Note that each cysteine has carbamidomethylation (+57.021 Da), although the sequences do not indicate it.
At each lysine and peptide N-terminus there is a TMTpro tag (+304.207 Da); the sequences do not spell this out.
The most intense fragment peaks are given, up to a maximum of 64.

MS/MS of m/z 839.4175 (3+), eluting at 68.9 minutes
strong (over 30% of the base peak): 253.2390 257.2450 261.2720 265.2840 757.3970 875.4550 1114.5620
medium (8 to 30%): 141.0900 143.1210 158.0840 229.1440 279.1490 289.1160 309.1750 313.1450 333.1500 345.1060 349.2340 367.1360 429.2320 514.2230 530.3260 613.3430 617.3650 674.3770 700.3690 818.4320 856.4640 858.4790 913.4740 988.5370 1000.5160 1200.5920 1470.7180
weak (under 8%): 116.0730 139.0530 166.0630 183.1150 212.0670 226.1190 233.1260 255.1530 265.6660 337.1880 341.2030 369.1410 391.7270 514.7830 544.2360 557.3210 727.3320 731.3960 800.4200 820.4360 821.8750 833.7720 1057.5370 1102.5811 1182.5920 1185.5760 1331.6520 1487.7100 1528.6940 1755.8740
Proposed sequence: PQSGGSGLGGDGGAGGSGVGSGGGVAPR
Match confidence: high, 99%
Other possibilities: none
PTMs: only the fixed ones; Share of listed intensity explained: 45%; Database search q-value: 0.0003; Observed mass: 2515.231 Da
Identified fragments: 613.3430 -> y7; 700.3690 -> y8; 757.3970 -> y9; 856.4640 -> y10; 913.4740 -> y11; 1000.5160 -> y12; 1057.5370 -> y13; 1114.5620 -> y14; 1528.6940 -> y20; 530.3260 -> b2; 617.3650 -> b3; 674.3770 -> b4; 731.3960 -> b5; 818.4320 -> b6; 875.4550 -> b7; 988.5370 -> b8; 1102.5811 -> b10; 1331.6520 -> b13; 727.3320 -> y19-H2O++; 800.4200 -> b6-H2O; 1200.5920 -> b11-NH3; 289.1160 -> internal-SGGS

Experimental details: The material is from Cricetulus griseus. Sample conditions: run type: fraction series; strain: CHO-K1 GS; material: cells; extract: tryptic peptides, high pH reversed-phase fraction; fraction: fraction 2. Cleavage enzyme: trypsin. The instrument was timsTOF Pro.